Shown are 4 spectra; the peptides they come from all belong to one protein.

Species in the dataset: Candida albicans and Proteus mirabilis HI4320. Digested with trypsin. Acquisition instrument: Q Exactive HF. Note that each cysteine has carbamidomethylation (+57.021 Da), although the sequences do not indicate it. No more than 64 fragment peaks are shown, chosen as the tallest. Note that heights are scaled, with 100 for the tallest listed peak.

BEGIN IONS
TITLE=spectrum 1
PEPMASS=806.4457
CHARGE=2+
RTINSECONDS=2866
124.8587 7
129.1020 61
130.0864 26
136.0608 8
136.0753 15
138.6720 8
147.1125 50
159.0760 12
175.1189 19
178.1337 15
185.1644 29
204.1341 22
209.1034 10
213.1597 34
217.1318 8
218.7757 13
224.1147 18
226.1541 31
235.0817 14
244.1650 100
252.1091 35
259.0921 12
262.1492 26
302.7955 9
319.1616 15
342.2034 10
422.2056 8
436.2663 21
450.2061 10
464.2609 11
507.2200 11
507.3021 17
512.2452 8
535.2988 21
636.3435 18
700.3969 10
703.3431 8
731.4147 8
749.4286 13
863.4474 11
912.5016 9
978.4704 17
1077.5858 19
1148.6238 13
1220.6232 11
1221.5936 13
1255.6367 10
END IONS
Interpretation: LVNHATLYGTGQLPK - very strong
Fragment ions:
129.10,y1-H2O
130.09,y1-NH3
136.08,Imm-Y
147.11,y1
159.08,int. GT
185.16,a2
209.10,int. HA
213.16,b2
224.11,int. NH-CO
226.15,y2-H2O
244.17,y2
252.11,int. NH
436.27,a4
464.26,b4
507.30,a5
535.30,b5
636.34,b6
700.40,y7
731.41,b7-H2O
749.43,b7
863.45,y8
912.50,b8
1077.59,y10
1148.62,y11
1255.64,b12

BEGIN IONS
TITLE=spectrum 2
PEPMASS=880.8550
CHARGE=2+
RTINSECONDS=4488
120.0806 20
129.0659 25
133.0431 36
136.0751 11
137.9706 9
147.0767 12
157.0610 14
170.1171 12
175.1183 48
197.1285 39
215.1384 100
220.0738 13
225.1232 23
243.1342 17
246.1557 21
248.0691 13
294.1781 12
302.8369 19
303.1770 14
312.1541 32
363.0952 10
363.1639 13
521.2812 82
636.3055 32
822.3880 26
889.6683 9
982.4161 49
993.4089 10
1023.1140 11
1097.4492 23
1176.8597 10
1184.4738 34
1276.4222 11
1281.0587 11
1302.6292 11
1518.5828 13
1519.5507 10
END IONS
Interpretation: EISSCSN[+0.9840]CWDFQAR - very strong
Fragment ions:
120.08,Imm-F
133.04,Imm-C(cam)
175.12,y1
215.14,a2
220.07,int. SC-CO
225.12,b2-H2O
243.13,b2
246.16,y2
248.07,int. SC
312.15,b3-H2O
363.10,int. CSN[+0.9840]
521.28,y4
636.31,y5
822.39,y6
982.42,y7
1097.45,y8
1184.47,y9
1518.58,y12

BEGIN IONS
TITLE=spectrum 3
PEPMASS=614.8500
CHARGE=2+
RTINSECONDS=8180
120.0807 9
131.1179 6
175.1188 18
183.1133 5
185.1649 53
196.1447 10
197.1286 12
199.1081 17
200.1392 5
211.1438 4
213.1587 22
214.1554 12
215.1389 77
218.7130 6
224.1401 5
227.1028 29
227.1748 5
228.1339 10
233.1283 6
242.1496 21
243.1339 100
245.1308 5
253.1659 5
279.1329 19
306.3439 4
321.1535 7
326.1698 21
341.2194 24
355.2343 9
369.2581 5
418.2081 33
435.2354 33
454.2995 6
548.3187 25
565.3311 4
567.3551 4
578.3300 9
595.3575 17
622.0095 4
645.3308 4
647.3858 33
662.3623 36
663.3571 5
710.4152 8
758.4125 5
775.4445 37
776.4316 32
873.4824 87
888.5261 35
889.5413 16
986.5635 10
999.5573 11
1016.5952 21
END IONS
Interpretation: IEIPEVLRPY - very strong
Fragment ions:
185.16,int. VL-CO
199.11,int. PE-CO
211.14,int. IP
213.16,int. VL
215.14,a2
227.10,int. PE
243.13,b2
279.13,y2
326.17,int. PEV
369.26,int. VLR
418.21,y3-NH3
435.24,y3
548.32,y4
595.36,int. PEVLR
647.39,y5
758.41,y6-H2O
776.43,y6
873.48,y7
986.56,y8

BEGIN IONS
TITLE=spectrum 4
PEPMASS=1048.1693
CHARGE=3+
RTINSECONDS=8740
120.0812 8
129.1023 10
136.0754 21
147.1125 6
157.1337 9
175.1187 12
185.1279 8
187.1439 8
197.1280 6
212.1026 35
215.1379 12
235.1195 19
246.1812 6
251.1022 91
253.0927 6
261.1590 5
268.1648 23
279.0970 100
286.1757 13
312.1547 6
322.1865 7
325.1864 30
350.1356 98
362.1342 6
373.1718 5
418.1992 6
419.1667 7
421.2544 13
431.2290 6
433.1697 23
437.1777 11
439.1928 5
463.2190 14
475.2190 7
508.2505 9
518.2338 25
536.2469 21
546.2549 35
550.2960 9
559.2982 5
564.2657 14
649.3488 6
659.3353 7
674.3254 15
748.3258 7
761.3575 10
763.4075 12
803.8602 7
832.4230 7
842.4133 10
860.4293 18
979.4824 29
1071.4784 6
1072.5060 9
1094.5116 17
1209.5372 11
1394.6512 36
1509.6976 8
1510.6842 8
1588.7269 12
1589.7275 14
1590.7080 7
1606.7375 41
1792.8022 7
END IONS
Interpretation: DYALTLPNLPHDSVPN[+0.9840]GKDDSENVEVFR - very strong
Fragment ions:
120.08,Imm-F
136.08,Imm-Y
157.13,int. AL-CO
175.12,y1
185.13,int. AL
187.14,int. LT-CO
197.13,int. VP
212.10,int. PN
215.14,int. LT
235.12,int. PH
251.10,a2
253.09,int. HD
268.16,int. ALT-H2O
279.10,b2
286.18,int. ALT
312.15,int. VPN[+0.9840]
322.19,y2
325.19,y5^2
350.14,b3
421.25,y3
437.18,int. PHDS
439.19,int. HDSV
463.22,b4
536.25,int. PHDSV
546.25,b5-H2O
550.30,y4
559.30,int. PNLPH
564.27,b5
659.34,b6-H2O
674.33,int. PNLPHD
763.41,y6
979.48,y8
1071.48,y19^2
1094.51,y9
1209.54,y10
1394.65,y12
1588.73,y14-H2O
1589.73,y14-H2O+i
1606.74,y14

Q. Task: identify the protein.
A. Serine--tRNA ligase (serS, B4EV93, Proteus mirabilis).

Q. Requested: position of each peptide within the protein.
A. DYALTLPNLPHDSVPNGKDDSENVEVFR (98-125), LVNHATLYGTGQLPK (198-212), EISSCSNCWDFQAR (354-367), IEIPEVLRPY (412-421).

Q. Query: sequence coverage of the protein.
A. 16% of the sequence (67 out of 429 residues).